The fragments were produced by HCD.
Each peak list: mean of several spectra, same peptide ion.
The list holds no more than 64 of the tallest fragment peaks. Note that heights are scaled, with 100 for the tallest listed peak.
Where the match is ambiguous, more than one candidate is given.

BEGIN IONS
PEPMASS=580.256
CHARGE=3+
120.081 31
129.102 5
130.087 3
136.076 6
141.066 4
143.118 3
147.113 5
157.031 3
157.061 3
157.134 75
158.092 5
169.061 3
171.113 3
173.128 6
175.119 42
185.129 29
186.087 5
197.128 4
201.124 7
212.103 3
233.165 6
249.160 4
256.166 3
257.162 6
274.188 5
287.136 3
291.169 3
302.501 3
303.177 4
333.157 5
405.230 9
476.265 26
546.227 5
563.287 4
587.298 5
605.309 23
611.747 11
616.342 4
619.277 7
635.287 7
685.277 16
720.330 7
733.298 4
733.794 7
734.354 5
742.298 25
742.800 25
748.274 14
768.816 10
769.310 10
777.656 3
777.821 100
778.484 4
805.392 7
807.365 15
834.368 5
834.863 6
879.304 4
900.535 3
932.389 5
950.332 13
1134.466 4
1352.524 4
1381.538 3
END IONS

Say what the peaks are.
[(777.821, "y13++"), (157.134, "a2"), (175.119, "y1"), (120.081, "imm. F"), (185.129, "b2"), (476.265, "y4"), (742.800, "y12++ 13C"), (742.298, "y12++"), (605.309, "y5"), (685.277, "y11++"), (807.365, "y7"), (611.747, "y10++"), (769.310, "y13-NH3++"), (768.816, "y13-H2O++"), (405.230, "y3"), (720.330, "y6"), (733.794, "y12-NH3++"), (834.863, "y14++ 13C"), (257.162, "y2-NH3"), (932.389, "b8"), (587.298, "y5-H2O"), (274.188, "y2"), (834.368, "y14++"), (186.087, "int AN"), (546.227, "y9++"), (158.092, "y1-NH3"), (333.157, "int ANF"), (1134.466, "b10"), (1352.524, "y11-NH3"), (733.298, "y12-H2O++"), (256.166, "b3")]

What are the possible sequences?
ALANFMFDSDEAMVR, carrying a sodium ion in place of a proton (+21.982 Da) at an undetermined site
Confidence: 99%

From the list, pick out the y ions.
y1, y2, y3, y4, y5, y6, y7, y9, y10, y11, y12, y13 and y14.

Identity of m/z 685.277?
m/z 685.277: y11++, the last 11 residues (FMFDSDEAMVR), charge 2+.

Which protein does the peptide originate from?
Chaperone protein ClpB (clpB, P63284), residues 617 to 631.

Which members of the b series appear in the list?
b2, b3, b8 and b10.